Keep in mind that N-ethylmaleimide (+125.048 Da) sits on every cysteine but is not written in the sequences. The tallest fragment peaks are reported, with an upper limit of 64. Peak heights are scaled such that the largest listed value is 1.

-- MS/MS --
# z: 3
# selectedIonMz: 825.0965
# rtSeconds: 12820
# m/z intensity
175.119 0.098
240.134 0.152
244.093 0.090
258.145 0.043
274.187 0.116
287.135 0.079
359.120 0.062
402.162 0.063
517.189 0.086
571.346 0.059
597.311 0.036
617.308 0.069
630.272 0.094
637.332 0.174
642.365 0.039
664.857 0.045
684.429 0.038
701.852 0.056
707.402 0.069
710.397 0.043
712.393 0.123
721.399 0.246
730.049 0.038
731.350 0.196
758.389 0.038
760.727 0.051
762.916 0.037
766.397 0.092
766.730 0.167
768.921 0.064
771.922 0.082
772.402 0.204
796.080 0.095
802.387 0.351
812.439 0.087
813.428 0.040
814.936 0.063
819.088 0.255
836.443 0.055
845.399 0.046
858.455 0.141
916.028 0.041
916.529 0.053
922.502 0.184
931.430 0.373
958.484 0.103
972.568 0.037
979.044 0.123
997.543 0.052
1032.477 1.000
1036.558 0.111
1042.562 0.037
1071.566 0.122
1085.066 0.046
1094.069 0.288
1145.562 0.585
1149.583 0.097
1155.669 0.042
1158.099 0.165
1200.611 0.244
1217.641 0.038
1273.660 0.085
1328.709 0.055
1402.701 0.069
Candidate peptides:
  SAQDDLKSLLEKLTEANCTIR	90%
PTMs: only the fixed ones; Chemical formula: C104H177N29O38S; Calculated monoisotopic mass: 2472.2530 Da; Intensity explained: 84%; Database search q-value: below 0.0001; Protein match: Nucleoprotein TPR (Mgtor, A1Z8P9); Organism: Drosophila melanogaster
Annotated peaks:
175.119	y1
617.308	y4
731.350	y5
802.387	y6
931.430	y7
1032.477	y8
1145.562	y9
1273.660	y10
637.332	y10^2
1402.701	y11
701.852	y11^2
758.389	y12^2
814.936	y13^2
858.455	y14^2
922.502	y15^2
979.044	y16^2
1036.558	y17^2
1094.069	y18^2
1158.099	y19^2
772.402	y19^3
796.080	y20^3
287.135	b3
402.162	b4
517.189	b5
630.272	b6
845.399	b8
958.484	b9
1071.566	b10
1200.611	b11
1328.709	b12
664.857	b12^2
721.399	b13^2
771.922	b14^2
836.443	b15^2
1085.066	y18-18^2
1149.583	y19-17^2
712.393	b13-18^2
762.916	b14-18^2
819.088	precursor-18^3
240.134	EK-18 internal
244.093	QD internal
258.145	EK internal
359.120	QDD internal

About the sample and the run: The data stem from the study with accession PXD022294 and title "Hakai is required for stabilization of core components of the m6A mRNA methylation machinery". The sample analysed here came from Drosophila melanogaster. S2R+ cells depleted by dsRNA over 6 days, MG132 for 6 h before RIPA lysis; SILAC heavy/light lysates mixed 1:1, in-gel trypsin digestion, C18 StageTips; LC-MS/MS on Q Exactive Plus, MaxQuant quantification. Experimental condition: strain: S2R+; material: cells; genotype: control knockdown (lacZ dsRNA). Protein cleavage by trypsin. Fragmentation was carried out by HCD, with Q Exactive Plus as the instrument.